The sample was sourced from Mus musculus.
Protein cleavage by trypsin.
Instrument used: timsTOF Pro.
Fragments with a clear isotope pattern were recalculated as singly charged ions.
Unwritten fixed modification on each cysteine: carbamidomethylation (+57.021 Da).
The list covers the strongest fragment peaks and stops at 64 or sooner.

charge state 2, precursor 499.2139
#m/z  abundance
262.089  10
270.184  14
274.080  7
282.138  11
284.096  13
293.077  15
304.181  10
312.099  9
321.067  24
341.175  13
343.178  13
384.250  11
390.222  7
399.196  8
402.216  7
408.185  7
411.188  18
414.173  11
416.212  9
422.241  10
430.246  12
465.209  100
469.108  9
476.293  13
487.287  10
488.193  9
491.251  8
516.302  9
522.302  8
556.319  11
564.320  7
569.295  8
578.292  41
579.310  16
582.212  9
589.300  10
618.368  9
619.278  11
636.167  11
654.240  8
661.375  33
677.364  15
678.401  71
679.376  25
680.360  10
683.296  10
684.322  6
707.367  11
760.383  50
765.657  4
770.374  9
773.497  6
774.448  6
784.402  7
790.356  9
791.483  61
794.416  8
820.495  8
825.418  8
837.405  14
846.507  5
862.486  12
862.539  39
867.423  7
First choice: CCVIGCTK - 98%
Elemental formula: C38H68N12O13S3
Monoisotopic mass: 996.4191 Da
Precursor mass error: -5.9 ppm
Share of listed intensity explained: 22%
Protein: Insulin-like peptide INSL6 (Insl6, Q9QY05)
Location: 171-178
Protein's organism: Mus musculus
Assignments:
a2 293.077
b2 321.067
y3 408.185
y4 465.209
y5 578.292
y6 677.364
y7 837.405